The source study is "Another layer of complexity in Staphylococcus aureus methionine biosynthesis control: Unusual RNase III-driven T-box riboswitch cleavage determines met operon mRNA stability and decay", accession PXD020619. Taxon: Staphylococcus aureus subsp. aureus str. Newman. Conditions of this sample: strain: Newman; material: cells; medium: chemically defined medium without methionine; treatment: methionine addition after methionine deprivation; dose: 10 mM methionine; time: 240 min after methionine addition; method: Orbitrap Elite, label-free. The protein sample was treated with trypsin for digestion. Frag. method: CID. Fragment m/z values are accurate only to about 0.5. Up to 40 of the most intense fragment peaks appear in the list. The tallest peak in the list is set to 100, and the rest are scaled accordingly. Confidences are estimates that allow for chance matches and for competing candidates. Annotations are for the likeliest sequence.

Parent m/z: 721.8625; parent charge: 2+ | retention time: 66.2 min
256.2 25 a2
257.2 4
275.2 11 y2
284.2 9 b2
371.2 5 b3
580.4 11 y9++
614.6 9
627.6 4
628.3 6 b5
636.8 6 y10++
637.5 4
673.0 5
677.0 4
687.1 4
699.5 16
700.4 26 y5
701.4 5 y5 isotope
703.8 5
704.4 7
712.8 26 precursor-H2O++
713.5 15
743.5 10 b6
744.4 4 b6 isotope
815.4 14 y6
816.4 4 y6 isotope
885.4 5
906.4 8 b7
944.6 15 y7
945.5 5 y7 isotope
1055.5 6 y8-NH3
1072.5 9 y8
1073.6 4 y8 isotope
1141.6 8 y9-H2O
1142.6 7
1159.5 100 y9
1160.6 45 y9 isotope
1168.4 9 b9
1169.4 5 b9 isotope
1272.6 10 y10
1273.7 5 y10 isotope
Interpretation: [+57.0215]-ILSQEDYFDKK, 85% or anything else, 15%
Mods: carbamidomethylation on the N-terminus
Molecular formula: C65H99N15O22
Monoisotopic mass: 1441.7089 Da
Precursor error: +1.1 ppm
Intensity explained: 81%
From protein: Transcriptional regulator SarA (sarA, A6QES8)
Position in protein: 73-83
Organism: Staphylococcus aureus